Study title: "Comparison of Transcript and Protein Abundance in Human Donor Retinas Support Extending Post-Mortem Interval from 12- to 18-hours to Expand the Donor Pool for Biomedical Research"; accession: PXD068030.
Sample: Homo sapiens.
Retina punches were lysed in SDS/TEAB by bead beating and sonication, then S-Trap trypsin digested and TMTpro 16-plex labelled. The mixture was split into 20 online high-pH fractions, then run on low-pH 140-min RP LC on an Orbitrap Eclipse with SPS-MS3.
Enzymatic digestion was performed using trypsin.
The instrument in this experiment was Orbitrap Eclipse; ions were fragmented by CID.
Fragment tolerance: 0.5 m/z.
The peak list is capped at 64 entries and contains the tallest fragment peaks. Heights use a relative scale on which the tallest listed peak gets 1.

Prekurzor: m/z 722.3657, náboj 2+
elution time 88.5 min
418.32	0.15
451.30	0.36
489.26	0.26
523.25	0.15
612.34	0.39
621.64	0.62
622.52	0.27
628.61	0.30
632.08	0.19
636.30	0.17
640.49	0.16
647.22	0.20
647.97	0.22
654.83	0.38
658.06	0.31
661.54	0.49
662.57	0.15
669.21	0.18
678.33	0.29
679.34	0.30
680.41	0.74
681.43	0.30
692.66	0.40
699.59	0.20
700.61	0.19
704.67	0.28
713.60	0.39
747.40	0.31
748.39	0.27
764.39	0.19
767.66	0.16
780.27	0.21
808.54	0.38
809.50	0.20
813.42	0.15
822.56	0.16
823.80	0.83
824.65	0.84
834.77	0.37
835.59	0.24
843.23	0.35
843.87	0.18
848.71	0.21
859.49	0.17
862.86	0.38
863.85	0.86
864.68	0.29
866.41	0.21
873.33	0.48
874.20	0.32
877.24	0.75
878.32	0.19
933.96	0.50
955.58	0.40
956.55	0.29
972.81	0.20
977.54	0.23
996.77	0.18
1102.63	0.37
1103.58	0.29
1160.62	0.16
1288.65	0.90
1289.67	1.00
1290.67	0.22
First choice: [+304.2071]-LFDQFFGEH (confident, 99%)
Calculated mass: 1442.7155 Da
Mass error: +0.9 ppm
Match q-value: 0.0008
From protein: Alpha-crystallin B chain (CRYAB, P02511)
Species: Homo sapiens
Order not shown by the fragments: F2-D3, G7-E8
Interpreted peaks:
m/z 489.26: y4
m/z 636.30: y5 +F
m/z 764.39: y6 +Q
m/z 418.32: b1 +[+304.2071]-L
m/z 680.41: b3 +FD
m/z 808.54: b4 +Q
m/z 955.58: b5 +F
m/z 1102.63: b6 +F
m/z 1288.65: b8 +GE
m/z 713.60: parent-18^2
m/z 681.43: b3 M+1
m/z 809.50: b4 M+1
m/z 956.55: b5 M+1
m/z 1103.58: b6 M+1